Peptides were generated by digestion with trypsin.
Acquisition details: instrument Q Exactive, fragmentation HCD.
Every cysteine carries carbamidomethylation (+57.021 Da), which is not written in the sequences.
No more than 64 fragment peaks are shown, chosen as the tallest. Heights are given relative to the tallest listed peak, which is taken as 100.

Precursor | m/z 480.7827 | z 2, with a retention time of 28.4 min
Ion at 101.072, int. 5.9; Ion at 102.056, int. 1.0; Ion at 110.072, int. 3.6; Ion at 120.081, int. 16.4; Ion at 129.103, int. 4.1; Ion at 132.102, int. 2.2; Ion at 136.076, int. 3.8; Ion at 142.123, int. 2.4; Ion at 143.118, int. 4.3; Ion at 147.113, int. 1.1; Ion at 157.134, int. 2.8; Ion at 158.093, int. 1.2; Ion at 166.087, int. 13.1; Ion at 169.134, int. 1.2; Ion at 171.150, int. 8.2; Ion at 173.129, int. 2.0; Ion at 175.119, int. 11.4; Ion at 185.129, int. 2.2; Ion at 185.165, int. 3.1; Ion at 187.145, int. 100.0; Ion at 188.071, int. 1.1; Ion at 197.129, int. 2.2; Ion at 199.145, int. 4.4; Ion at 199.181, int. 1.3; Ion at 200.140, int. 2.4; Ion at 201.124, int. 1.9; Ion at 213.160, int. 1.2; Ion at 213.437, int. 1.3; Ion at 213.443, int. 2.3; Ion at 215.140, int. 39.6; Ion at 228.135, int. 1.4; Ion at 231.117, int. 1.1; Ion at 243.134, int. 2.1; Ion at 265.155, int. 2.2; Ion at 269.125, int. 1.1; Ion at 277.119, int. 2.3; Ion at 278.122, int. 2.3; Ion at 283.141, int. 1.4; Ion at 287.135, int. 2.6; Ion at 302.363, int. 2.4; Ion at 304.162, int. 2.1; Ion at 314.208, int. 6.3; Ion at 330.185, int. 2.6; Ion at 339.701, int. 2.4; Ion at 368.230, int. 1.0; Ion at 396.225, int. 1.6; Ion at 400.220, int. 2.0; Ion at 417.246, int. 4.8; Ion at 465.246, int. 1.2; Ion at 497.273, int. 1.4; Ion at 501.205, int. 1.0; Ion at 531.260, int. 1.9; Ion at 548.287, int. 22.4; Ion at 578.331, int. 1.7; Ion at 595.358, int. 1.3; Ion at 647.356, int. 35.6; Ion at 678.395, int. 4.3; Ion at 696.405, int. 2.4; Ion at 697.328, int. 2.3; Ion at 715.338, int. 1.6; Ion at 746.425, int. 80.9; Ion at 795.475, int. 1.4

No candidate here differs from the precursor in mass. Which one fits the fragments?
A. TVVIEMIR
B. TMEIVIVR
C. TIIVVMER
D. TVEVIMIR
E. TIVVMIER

Choose E, TIVVMIER.

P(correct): 0.99
Identified fragments: [(102.06, "immonium E"), (158.09, "y1-NH3"), (171.15, "internal VV-CO"), (175.12, "y1"), (185.17, "internal IV-CO"), (187.15, "a2"), (197.13, "b2-H2O"), (199.15, "internal VV"), (213.16, "internal IV"), (215.14, "b2"), (231.12, "internal VM"), (243.13, "internal IE"), (287.14, "y2-NH3"), (304.16, "y2"), (314.21, "b3"), (330.19, "internal VVM"), (400.22, "y3-NH3"), (417.25, "y3"), (531.26, "y4-NH3"), (548.29, "y4"), (647.36, "y5"), (746.43, "y6")]